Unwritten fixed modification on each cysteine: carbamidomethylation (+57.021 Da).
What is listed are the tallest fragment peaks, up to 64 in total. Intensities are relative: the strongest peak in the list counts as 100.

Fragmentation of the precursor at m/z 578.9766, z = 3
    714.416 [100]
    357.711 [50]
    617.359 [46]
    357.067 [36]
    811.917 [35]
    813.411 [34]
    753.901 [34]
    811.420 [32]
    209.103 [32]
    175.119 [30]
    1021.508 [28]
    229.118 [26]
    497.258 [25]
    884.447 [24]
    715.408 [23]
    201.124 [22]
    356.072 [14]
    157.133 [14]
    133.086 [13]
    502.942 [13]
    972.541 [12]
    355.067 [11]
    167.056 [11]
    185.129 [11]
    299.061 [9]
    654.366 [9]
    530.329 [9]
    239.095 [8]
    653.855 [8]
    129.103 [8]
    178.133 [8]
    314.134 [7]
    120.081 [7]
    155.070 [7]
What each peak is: y1 (175.119), y4 (530.329), y5 (617.359), y6 (714.416), y6(2+) (357.711), y13(2+) (753.901), y13(3+) (502.942), y14(2+) (811.420), b2 (229.118), b7 (813.411), b8 (884.447), b9 (1021.508), a2 (201.124), int AH (209.103), int PSE (314.134), y14(2+) isotope (811.917)
Top hit: LDAELRDAHPSEILR (confidence 0.99)
Molecular formula: C74H123N23O25; Precursor error: +1.1 ppm; Intensity explained: 69%; Cleavages seen: 8 of 14; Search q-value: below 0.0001; Taxon: Caulobacter vibrioides; Measured neutral mass: 1733.908 Da

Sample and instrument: Sample: Caulobacter vibrioides. Digestion: trypsin. Data were collected with HCD fragmentation on Q Exactive Plus.